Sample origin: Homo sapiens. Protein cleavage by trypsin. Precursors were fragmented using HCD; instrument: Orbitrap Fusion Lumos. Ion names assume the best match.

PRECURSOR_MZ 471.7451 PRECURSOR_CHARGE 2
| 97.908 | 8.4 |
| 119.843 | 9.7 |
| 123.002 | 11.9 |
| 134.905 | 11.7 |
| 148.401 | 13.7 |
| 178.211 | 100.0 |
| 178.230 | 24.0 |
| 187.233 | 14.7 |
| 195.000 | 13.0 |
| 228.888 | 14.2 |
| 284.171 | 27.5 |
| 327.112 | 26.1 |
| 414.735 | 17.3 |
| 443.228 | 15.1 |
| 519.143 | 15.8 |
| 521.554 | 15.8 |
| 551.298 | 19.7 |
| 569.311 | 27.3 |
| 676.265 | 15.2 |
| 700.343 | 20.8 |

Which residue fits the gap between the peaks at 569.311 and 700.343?
Observed 131.032, residue mass 131.040, matched to methionine (M).

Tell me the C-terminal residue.
K, that is, lysine.

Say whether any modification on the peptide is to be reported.
Yes, modified as follows: a diglycine remnant of ubiquitin on K1.

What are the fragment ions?
284.171  y2
569.311  y5
700.343  y6
551.298  y5-18

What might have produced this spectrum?
K[GG]MGIDHK [almost certain]

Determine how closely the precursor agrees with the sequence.
m/z calculated: 471.7449. Resulting error: +0.4 ppm.